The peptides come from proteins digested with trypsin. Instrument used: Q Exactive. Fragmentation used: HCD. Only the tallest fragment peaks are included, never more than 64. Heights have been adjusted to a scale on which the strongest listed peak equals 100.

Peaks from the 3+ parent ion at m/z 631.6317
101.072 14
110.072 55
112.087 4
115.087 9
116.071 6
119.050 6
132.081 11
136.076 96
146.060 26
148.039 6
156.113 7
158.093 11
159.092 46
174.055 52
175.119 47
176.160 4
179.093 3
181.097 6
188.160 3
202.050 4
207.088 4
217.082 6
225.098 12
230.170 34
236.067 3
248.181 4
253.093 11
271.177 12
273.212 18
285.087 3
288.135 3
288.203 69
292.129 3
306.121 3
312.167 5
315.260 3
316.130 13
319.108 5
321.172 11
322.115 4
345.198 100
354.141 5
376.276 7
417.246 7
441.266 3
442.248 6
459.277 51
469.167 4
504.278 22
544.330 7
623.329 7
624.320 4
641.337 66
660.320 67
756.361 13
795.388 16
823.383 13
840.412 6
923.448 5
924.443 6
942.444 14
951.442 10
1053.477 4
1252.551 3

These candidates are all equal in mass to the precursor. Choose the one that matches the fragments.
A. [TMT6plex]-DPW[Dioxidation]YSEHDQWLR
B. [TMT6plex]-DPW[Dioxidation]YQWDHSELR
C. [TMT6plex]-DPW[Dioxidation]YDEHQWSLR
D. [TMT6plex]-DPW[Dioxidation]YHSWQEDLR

B
The matched b and y ions number 6 for A, 14 for B, 6 for C and 6 for D.

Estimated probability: 90%
Matched peaks: Imm-Q = 101.072; Imm-H = 110.072; Imm-R-NH3 = 112.087; Imm-Y = 136.076; y1-NH3 = 158.093; Imm-W = 159.092; y1 = 175.119; HS-H2O internal = 207.088; SE internal = 217.082; HS internal = 225.098; whole tag = 230.170; DH internal = 253.093; y2-NH3 = 271.177; PW[Dioxidation]-CO internal = 288.135; y2 = 288.203; YQ internal = 292.129; y5-H2O^2+ = 312.167; PW[Dioxidation] internal = 316.130; y5^2+ = 321.172; b1 = 345.198; HSE internal = 354.141; y3 = 417.246; b2 = 442.248; DHSE internal = 469.167; y4 = 504.278; y5-H2O = 623.329; y5 = 641.337; b3 = 660.320; y6 = 756.361; a4 = 795.388; b4 = 823.383; a5 = 923.448; a5 13C = 924.443; y7 = 942.444; b5 = 951.442; y8-NH3 = 1053.477; b7 = 1252.551